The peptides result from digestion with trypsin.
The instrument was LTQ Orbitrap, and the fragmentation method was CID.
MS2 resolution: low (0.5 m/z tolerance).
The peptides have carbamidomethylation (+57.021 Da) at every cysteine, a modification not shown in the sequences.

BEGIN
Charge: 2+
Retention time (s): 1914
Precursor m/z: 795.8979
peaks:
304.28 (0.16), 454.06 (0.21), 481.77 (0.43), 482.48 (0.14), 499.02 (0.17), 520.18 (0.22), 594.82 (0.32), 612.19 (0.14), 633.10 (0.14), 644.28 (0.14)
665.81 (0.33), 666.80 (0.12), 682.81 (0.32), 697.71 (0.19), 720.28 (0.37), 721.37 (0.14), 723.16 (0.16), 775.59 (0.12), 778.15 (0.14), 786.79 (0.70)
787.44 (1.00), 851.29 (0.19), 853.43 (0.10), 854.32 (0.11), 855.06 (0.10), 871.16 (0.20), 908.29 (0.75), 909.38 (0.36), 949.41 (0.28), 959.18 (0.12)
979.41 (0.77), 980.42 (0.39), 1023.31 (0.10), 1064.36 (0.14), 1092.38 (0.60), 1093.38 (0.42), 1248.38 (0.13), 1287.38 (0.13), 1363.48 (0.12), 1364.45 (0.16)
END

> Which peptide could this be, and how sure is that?
QVDGVIAGMSITDER [99%]

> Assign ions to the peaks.
- y2, 304.28
- y4, 520.18
- y5, 633.10
- y6, 720.28
- y7, 851.29
- y8, 908.29
- y9, 979.41
- y10, 1092.38
- y12, 1248.38
- y13, 1363.48
- y13 2+, 682.81
- b5, 499.02
- b6, 612.19
- b9, 871.16
- b13, 1287.38
- b9-H2O, 853.43
- b9-NH3, 854.32
- precursor-H2O 2+, 786.79
- y6 M+1, 721.37
- y8 M+1, 909.38
- y9 M+1, 980.42
- y10 M+1, 1093.38

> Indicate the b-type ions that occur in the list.
b5, b6, b9 and b13.

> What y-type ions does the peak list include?
y2, y4, y5, y6, y7, y8, y9, y10, y12 and y13.

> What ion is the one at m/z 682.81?
Ion: y13 2+. m/z: 682.81. Corresponds to the last 13 residues (DGVIAGMSITDER), charge 2+.

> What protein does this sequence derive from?
Amino acid ABC transporter substrate-binding protein (PAAT family) /amino acid ABC transporter membrane protein (PAAT family) (C8U37_12315, A0A2T5IBW2), residues 95 to 109.